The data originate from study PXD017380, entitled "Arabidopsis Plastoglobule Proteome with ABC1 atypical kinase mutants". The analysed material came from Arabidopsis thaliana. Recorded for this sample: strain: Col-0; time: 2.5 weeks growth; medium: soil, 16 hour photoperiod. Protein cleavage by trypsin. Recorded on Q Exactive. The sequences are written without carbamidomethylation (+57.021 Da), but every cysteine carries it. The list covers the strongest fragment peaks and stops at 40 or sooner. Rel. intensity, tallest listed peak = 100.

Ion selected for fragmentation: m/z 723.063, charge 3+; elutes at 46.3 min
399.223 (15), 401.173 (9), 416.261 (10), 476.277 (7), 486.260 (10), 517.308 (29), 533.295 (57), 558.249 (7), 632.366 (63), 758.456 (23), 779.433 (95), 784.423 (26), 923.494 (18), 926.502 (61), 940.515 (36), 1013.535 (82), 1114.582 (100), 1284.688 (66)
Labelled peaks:
- y4, 476.277
- y5, 533.295
- y6, 632.366
- y7, 779.433
- y8, 926.502
- y9, 1013.535
- y10, 1114.582
- y12, 1284.688
- b4, 399.223
- b8, 784.423
- b10, 940.515
- b10-NH3, 923.494
Possible peptides: {"IIDGITNGVGITSFFVGEVTK": "99%"}
Modified residues: none | Intensity explained: 88% | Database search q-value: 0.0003 | Species: Arabidopsis thaliana | Observed mass: 2166.167 Da | Order not fixed by the main ion series: I1-G4, I5-G8, E18-K21